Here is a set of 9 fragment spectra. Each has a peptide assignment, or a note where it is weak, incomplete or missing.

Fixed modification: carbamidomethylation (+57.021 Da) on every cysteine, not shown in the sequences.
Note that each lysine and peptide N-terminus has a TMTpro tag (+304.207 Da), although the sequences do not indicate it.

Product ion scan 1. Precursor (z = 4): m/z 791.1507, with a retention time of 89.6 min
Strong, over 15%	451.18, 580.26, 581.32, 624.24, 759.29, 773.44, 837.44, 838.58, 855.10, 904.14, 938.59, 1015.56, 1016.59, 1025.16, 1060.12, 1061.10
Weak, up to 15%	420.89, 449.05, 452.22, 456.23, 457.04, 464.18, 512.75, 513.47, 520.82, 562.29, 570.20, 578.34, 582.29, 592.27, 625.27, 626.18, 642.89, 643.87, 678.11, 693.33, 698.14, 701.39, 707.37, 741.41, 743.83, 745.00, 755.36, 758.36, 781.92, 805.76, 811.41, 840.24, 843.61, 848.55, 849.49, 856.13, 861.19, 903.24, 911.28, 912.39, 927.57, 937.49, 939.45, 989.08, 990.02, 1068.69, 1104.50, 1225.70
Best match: not identified

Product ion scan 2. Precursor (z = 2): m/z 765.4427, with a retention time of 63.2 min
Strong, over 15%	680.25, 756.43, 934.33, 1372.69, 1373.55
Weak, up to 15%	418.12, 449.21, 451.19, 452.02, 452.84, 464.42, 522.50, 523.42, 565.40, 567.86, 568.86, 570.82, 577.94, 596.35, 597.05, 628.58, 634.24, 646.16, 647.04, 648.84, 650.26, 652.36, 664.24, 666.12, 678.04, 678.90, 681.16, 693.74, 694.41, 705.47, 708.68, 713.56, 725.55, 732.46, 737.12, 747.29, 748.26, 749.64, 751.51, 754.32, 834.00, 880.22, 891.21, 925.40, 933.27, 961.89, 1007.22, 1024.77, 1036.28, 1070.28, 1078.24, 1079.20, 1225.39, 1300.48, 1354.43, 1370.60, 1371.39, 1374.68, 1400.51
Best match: unknown

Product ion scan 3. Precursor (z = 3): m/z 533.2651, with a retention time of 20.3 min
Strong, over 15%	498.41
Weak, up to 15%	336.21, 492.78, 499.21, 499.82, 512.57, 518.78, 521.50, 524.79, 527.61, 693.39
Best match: no reliable match

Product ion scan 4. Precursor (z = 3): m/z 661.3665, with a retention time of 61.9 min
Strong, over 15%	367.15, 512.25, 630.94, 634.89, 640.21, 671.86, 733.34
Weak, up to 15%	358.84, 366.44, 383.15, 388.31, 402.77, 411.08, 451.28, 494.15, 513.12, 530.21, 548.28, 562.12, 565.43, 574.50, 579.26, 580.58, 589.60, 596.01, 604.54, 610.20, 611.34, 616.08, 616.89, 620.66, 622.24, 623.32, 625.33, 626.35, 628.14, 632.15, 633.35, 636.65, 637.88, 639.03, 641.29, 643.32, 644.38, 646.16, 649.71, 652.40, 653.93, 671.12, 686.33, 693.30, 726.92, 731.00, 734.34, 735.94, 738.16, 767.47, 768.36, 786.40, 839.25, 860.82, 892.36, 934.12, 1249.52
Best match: no reliable match

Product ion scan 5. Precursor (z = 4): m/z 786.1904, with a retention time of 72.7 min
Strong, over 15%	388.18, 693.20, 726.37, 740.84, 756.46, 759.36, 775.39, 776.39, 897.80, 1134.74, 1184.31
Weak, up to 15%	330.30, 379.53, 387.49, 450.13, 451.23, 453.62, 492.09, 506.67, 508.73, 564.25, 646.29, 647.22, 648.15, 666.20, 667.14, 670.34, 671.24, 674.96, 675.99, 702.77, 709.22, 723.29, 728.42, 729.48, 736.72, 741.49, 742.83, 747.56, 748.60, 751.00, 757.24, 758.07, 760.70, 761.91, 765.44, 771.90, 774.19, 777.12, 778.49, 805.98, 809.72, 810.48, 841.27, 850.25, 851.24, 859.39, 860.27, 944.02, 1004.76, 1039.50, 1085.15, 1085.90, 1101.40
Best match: VNEPDKLITTCECVVPNLK
Match confidence: almost certain
Calculated monoisotopic mass: 3140.7395 Da
Backbone bonds with an ion: 7 of 18
Ion assignments:
y4^2+ 388.18
y1 451.23
b7^2+ or y9-H2O^2+ 702.77
b4-H2O 726.37
b8^2+ 759.36
y14^3+ 761.91
y4 775.39
y4 13C 776.39
b9^2+ 810.48
b5 859.39
b13^2+ 1085.15
b14^2+ 1134.74
b15^2+ 1184.31

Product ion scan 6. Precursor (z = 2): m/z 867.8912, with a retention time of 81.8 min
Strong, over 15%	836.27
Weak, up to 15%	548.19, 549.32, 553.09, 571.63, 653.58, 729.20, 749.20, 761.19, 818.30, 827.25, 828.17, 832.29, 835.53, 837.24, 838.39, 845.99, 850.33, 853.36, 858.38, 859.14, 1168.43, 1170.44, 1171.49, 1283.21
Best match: no peptide assigned

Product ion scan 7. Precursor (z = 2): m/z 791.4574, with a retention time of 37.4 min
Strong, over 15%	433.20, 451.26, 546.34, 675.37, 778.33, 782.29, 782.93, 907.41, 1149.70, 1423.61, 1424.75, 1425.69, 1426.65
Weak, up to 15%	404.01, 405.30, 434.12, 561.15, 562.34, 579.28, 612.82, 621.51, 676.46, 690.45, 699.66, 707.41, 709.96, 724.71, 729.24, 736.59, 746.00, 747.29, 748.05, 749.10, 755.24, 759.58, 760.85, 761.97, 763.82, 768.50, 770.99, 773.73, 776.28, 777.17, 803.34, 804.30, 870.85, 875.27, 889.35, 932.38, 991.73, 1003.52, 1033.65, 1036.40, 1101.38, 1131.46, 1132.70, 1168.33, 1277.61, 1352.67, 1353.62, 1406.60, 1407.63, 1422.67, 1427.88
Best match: QLEEAQQK
Match confidence: almost certain
Calculated monoisotopic mass: 1580.9019 Da
Backbone bonds with an ion: 7 of 7
Ion assignments:
a1 405.30
b1 433.20
y1 451.26
b2 546.34
y2-NH3 562.34
y2 579.28
b3 675.37
b3 13C 676.46
y3-NH3 690.45
y3 707.41
a4 776.28
y4 778.33
precursor-H2O^2+ 782.29
b4 804.30
b5 875.27
y5-H2O 889.35
y5 907.41
b6 1003.52
y6 1036.40
b7 1131.46
y7 1149.70

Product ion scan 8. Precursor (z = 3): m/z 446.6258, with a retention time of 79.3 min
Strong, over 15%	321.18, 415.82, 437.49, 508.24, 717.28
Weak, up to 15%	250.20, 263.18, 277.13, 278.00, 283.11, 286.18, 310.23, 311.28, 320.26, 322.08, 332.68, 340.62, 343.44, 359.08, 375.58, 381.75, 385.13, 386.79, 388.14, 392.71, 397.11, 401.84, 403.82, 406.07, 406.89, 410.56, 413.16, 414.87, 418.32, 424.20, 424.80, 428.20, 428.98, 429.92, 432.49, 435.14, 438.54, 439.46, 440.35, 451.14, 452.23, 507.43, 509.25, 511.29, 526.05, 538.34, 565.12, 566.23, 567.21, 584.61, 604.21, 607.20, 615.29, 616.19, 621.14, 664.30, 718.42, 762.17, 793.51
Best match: unidentified

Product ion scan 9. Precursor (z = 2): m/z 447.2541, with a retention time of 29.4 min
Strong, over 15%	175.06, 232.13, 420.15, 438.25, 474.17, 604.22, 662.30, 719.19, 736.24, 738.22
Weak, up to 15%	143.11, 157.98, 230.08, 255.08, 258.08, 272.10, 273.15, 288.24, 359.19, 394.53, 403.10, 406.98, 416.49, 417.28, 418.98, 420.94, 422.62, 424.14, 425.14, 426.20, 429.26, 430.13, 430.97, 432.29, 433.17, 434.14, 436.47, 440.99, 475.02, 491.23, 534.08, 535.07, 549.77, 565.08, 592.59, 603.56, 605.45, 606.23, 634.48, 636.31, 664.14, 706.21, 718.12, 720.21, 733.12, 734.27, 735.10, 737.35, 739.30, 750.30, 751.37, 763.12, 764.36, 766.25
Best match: unassigned

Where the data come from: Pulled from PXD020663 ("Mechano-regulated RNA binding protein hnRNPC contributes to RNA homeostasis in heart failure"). The sample originates from Homo sapiens. FASP tryptic digestion, TMTpro 16-plex or TMT 10-plex labelling, basic reversed-phase prefractionation into 10 concatenated fractions, nanoLC on C18 Orbitrap Fusion Lumos, data-dependent SPS-MS3 reporter quantitation. The sample was digested using trypsin. Note that the data were acquired on Orbitrap Fusion Lumos with CID fragmentation. Low-resolution MS/MS; allow 0.5 m/z on fragment masses.